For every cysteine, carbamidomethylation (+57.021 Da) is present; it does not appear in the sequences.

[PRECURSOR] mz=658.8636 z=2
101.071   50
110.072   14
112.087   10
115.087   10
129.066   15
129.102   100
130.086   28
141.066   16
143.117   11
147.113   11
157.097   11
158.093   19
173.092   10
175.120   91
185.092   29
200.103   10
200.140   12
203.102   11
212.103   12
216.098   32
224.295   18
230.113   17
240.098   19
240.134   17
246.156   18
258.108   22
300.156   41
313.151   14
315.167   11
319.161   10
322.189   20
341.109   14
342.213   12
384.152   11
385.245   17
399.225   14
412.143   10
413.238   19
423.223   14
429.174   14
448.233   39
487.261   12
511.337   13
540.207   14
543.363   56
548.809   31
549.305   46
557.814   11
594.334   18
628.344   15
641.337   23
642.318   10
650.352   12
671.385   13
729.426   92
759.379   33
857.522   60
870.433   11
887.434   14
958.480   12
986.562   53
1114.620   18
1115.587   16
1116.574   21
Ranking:
1. TTQEKADALLAR - confident
Modifications: none; Explained intensity: 55%; Cleavages seen: 8 of 11; Source protein: 3-hydroxyacyl-CoA dehydrogenase NAD-binding domain-containing protein (OGH68_32585, A0ABY6IG40)
Assigned peaks: 101.071 [imm. Q]; 112.087 [imm. R-17]; 158.093 [y1-17]; 175.120 [y1]; 185.092 [b2-18]; 200.140 [KA internal]; 203.102 [b2]; 212.103 [TQ-18 internal]; 230.113 [TQ internal]; 240.098 [QE-18 internal]; 246.156 [y2]; 258.108 [QE internal]; 300.156 [DAL internal]; 313.151 [b3-18]; 315.167 [KAD internal]; 342.213 [y3-17]; 413.238 [DALL internal]; 543.363 [y5]; 548.809 [y10-18^2]; 549.305 [y10-17^2]; 557.814 [y10^2]; 642.318 [b6-17]; 650.352 [parent-17^2]; 729.426 [y7]; 857.522 [y8]; 958.480 [b9]; 986.562 [y9]; 1114.620 [y10]

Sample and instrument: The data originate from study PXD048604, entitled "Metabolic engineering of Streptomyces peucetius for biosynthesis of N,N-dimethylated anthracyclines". The origin of the sample is Streptomyces peucetius subsp. caesius. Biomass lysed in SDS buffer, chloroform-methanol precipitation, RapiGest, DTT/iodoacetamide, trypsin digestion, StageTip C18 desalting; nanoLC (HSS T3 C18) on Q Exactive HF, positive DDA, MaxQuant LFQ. The protease here was trypsin. Recorded with HCD fragmentation (instrument: Q Exactive HF).